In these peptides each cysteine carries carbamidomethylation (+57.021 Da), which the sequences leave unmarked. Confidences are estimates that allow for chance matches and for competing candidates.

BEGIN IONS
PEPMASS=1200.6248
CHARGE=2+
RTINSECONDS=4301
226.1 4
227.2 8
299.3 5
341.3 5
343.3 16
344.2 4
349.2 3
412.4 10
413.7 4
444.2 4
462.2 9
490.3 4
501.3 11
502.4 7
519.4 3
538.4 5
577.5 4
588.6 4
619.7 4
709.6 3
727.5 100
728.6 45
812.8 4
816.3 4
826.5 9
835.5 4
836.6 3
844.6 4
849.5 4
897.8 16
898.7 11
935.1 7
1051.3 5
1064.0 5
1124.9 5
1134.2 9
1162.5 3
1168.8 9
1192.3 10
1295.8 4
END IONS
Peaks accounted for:
mz,ion
343.3,y3
444.2,y4
501.3,y5
727.5,y7
826.5,y8
897.8,y9
1124.9,y11
619.7,y12^2+
227.2,b2
341.3,b3
412.4,b4
835.5,a9
728.6,y7 isotope
898.7,y9 isotope
Putative IDs: {"IINAYGSSGNEGINIAVPEGTPVK": "90%"}
Modified residues: none
Precursor error: +0.7 ppm
Bond coverage: 11 of 23
Measured neutral mass: 2399.235 Da

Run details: The sample derives from Methylorubrum extorquens PA1. Conditions of this sample: strain: PA1; material: bacterial cells. enzyme=trypsin. The peptide ions were fragmented by HCD; the mass spectrometer was Orbitrap Fusion. MS2 resolution: low (0.5 m/z tolerance).